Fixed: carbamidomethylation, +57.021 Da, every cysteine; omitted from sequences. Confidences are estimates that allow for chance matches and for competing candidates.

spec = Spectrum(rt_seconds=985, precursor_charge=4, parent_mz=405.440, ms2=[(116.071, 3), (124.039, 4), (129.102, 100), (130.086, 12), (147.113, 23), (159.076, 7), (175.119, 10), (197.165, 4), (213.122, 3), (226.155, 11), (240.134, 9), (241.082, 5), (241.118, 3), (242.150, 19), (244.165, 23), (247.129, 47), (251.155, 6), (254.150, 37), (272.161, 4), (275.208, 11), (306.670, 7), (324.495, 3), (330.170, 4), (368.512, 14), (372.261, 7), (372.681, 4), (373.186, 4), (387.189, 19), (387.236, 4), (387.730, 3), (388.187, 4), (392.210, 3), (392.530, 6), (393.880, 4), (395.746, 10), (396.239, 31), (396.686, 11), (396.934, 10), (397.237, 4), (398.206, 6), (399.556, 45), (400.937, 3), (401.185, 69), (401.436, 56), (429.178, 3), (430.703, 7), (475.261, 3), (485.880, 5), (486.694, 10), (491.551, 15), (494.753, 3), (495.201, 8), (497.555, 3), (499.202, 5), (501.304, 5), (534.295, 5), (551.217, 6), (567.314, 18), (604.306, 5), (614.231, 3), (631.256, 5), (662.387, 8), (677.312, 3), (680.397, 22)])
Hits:
1) KEEEDKDDEEKPK	highly likely, 90%
Formula: C66H107N17O30; Monoisotopic mass: 1617.7370 Da; Share of listed intensity explained: 56%; Bonds covered: 10 of 12; Observed mass: 1617.731 Da
Annotation: y1-H2O = 129.102, y1-NH3 = 130.086, y1 = 147.113, y2-H2O = 226.155, b2-H2O = 240.134, b2-NH3 = 241.118, y4-H2O++ = 242.150, y2 = 244.165, y4++ = 251.155, y5-H2O++ = 306.670, y8+++ = 330.170, y9+++ = 368.512, y3 = 372.261, y6++ = 373.186, b3 = 387.189, prec-H2O++++ = 400.937, prec-NH3++++ = 401.185, prec-NH3++++ isotope = 401.436, b7-NH3++ = 429.178, y7++ = 430.703, b8-NH3++ = 486.694, b12+++ = 491.551, y8++ = 494.753, y12+++ = 497.555, b4-NH3 = 499.202, y4 = 501.304, b9-NH3++ = 551.217, b5-NH3 = 614.231, b5 = 631.256

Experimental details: The analysed material came from Homo sapiens. Sample details: material: glioblastoma cell line cells. Fragmentation by HCD.